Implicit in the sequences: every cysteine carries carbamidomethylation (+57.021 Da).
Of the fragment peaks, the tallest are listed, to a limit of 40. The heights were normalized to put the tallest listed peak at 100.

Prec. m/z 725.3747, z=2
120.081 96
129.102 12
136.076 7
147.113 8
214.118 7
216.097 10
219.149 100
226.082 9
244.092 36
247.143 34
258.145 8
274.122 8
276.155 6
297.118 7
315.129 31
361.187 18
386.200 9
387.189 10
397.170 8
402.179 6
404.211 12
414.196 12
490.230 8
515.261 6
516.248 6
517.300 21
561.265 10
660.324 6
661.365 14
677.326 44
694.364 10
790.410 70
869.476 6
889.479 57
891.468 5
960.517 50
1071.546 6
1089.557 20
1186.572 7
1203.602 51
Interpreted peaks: 147.113 [y1 +K] | 276.155 [y2 +E] | 404.211 [y3 +Q] | 517.300 [y4 +L] | 677.326 [y5 +C] | 790.410 [y6 +L] | 889.479 [y7 +V] | 960.517 [y8 +A] | 1089.557 [y9 +E] | 1203.602 [y10 +N] | 247.143 [b2 +FV] | 361.187 [b3 +N] | 490.230 [b4 +E] | 561.265 [b5 +A] | 129.102 [y1-H2O] | 258.145 [y2-H2O] | 386.200 [y3-H2O] | 387.189 [y3-NH3] | 1071.546 [y9-H2O] | 1186.572 [y10-NH3] | 219.149 [a2] | 214.118 [int. VN] | 216.097 [int. NE-CO] | 226.082 [int. NE-H2O] | 244.092 [int. NE] | 274.122 [int. LC] | 297.118 [int. NEA-H2O] | 315.129 [int. NEA] | 402.179 [int. CLQ] | 414.196 [int. VNEA] | 515.261 [int. LCLQ] | 120.081 [imm(F)]
Best match: FVNEAVLCLQEK (0.99)
Formula: C64H104N16O20S | Error: +1.0 ppm | Explained intensity: 93% | Bond coverage: 10 of 11 | Order taken from the database: F1-V2

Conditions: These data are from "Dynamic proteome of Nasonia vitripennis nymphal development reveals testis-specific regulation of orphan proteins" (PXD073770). Organism: Nasonia vitripennis. The protease here was trypsin. Instrument used: Q Exactive HF.